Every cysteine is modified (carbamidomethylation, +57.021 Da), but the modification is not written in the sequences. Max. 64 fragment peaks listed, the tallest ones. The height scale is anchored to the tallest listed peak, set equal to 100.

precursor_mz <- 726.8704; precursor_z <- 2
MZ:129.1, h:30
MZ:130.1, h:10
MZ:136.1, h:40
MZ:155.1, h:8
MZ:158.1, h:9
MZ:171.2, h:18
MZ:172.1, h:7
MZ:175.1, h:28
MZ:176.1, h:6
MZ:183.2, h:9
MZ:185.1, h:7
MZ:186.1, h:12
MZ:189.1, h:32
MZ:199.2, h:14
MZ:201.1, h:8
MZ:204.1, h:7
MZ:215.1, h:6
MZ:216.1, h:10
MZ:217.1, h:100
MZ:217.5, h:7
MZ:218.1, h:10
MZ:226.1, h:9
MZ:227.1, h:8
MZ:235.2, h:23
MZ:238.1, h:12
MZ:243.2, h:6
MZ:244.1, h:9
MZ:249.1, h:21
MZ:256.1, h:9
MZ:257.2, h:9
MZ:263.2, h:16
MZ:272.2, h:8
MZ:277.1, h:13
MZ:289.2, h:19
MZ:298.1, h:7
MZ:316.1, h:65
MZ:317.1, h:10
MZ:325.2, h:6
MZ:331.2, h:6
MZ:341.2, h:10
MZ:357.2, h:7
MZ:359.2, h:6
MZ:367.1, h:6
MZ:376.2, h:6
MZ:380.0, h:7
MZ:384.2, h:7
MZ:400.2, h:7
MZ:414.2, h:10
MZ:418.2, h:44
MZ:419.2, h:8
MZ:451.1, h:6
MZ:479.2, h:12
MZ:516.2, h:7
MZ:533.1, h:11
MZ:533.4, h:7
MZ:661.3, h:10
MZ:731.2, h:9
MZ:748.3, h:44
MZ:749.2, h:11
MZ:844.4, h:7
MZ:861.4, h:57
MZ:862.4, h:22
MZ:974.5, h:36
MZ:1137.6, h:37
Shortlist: {"SEVYILSKDEGGR": "confident"}
PTMs: none; Calculated monoisotopic mass: 1451.7256 Da; Backbone bonds with an ion: 10 of 12; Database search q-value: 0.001; Protein match: Elongation factor Tu (tufA, P0A6N3); Species: Escherichia coli; Measured neutral mass: 1451.726 Da
Annotation: 217.1: b2, 316.1: b3, 861.4: y8, 748.3: y7, 418.2: y4, 136.1: immonium Y, 1137.6: y10, 974.5: y9, 189.1: a2, 175.1: y1, 862.4: y8 M+1, 289.2: y3, 199.2: b2-H2O, 479.2: b4, 533.1: y5, 749.2: y7 M+1, 661.3: y6, 158.1: y1-NH3, 419.2: y4 M+1, 272.2: y3-NH3, 516.2: y5-NH3, 298.1: b3-H2O, 400.2: y4-H2O, 844.4: y8-NH3, 331.2: y6^2+, 451.1: a4, 215.1: y2-NH3

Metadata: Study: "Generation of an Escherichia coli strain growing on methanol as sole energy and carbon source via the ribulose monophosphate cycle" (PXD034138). This one is from Escherichia coli. The sample: material: cells. Digested with trypsin. Spectra were acquired on Orbitrap Fusion Lumos. Fragments were measured at unit resolution, so match them within 0.5 m/z.